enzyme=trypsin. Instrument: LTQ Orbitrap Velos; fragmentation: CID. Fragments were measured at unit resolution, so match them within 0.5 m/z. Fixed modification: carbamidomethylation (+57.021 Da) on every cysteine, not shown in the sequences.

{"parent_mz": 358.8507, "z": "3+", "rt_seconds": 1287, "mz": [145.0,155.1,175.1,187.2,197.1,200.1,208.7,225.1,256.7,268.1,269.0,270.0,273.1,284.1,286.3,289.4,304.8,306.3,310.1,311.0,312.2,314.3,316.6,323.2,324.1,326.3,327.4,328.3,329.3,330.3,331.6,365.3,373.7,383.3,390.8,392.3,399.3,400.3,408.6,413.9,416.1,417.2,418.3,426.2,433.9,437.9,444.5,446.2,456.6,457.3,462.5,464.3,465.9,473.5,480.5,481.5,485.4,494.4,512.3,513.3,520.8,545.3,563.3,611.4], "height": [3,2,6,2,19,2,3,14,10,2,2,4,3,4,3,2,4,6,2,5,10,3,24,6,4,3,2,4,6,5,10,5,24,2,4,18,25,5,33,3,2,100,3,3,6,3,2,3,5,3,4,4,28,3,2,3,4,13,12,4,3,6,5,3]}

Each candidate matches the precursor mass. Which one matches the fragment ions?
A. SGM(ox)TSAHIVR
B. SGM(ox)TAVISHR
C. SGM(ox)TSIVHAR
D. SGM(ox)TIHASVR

Answer: B

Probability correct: 0.99
Interpreted peaks: 145.0 b2, 175.1 y1, 197.1 b4++, 256.7 y4++, 312.2 y2, 392.3 y7++, 399.3 y3, 400.3 y3 M+1, 464.3 b5, 465.9 y8++, 494.4 y9++, 512.3 y4, 513.3 y4 M+1, 563.3 b6, 611.4 y5